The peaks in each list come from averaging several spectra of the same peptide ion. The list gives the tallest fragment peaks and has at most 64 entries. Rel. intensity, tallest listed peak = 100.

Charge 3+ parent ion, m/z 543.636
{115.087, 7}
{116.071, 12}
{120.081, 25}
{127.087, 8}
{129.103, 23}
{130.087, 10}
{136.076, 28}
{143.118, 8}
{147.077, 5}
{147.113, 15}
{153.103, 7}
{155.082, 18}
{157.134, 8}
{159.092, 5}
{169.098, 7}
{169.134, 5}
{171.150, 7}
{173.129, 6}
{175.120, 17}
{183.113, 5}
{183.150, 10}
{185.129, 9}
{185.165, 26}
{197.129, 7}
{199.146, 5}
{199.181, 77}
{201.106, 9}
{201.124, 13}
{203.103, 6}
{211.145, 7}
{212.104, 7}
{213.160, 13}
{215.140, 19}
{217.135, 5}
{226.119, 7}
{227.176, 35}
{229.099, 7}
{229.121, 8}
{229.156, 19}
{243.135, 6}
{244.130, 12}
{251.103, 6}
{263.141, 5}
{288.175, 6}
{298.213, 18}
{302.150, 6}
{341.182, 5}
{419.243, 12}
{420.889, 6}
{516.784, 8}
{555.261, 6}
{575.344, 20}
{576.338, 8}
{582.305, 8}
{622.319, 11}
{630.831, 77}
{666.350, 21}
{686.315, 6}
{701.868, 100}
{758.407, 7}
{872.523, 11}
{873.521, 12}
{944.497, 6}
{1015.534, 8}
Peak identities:
* 701.87 = y13(2+)
* 630.83 = y11(2+)
* 199.18 = a2
* 227.18 = b2
* 120.08 = imm(F)
* 666.35 = y12(2+)
* 575.34 = y4
* 215.14 = IT internal
* 298.21 = b3
* 175.12 = y1
* 419.24 = y3
* 622.32 = y11-NH3(2+)
* 201.11 = PM-CO internal
* 185.13 = IA internal
* 516.78 = y9(2+)
* 582.31 = y10(2+)
* 576.34 = y4 iso1
* 1015.53 = y9-NH3
* 157.13 = IA-CO internal
* 197.13 = IT-H2O internal
* 758.41 = y14(2+)
* 169.10 = AP internal
* 229.10 = PM internal
* 944.50 = y8-NH3
* 288.18 = y4(2+)
Call: LIAAPMAGITDRPFR
Estimated confidence: 99%
Mods: none
Monoisotopic mass: 1627.8868 Da
Cleavages seen: 9 of 14
From protein: tRNA-dihydrouridine synthase B (dusB, P0ABT5)
Organism: Escherichia coli
Order taken from the database: A7-D11, P13-F14

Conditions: The specimen is from Escherichia coli. Fragment ions were generated by HCD.